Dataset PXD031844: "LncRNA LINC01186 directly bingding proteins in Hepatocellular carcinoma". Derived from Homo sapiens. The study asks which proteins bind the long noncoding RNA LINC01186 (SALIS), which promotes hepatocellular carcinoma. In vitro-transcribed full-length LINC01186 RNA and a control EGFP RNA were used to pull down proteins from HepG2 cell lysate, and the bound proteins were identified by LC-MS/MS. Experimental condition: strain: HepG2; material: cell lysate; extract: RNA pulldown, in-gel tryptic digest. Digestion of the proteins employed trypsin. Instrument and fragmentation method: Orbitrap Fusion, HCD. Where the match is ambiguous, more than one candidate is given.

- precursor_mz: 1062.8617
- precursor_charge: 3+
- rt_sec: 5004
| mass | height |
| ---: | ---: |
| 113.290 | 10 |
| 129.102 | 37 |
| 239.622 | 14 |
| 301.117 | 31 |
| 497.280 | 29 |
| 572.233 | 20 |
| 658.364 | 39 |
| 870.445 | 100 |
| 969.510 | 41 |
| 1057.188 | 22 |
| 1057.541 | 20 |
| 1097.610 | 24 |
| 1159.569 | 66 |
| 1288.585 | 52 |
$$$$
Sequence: [-17.0265]-QQSTSSDRVSQTPESLDFLKVPDQGAAGVR, probability 0.60
Peak labels: DQG internal 301.117, y7 658.364, y9 870.445, y10 969.510, p-NH3 3+ 1057.188, y11 1097.610, b12 1288.585